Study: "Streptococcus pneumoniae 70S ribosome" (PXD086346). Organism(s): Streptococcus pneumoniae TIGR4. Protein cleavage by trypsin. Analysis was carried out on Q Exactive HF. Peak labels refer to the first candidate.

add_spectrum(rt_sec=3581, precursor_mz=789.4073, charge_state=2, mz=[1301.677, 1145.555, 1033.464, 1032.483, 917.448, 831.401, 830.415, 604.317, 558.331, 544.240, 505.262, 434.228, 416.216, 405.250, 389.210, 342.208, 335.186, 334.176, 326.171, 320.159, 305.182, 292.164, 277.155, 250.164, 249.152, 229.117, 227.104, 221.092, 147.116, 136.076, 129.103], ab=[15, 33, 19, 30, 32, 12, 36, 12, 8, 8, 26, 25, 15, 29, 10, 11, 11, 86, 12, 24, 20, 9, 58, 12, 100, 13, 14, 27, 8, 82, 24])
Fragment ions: y3 (305.182) | y4 (434.228) | y5 (505.262) | y8 (830.415) | y9 (917.448) | y10 (1032.483) | y11 (1145.555) | y13 (1301.677) | b2 (277.155) | b3 (334.176) | y1-18 (129.103) | y4-18 (416.216) | int YG (221.092) | int PE (227.104) | int LD (229.117) | int YGV (320.159) | int PEV (326.171) | imm(Y) (136.076)
Proposed peptides:
1. IYGVLDSPEVAETGK, probability 0.99
Modifications: none | Theoretical neutral mass: 1576.7985 Da | Error: +1.0 ppm | Explained intensity: 70% | Backbone bonds with an ion: 9 of 14 | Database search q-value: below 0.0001 | Protein match: ABC transporter, ATP-binding/permease protein (SP_1357, A0A0H2UQN6) | Position in protein: 329-343 | Observed mass: 1576.800 Da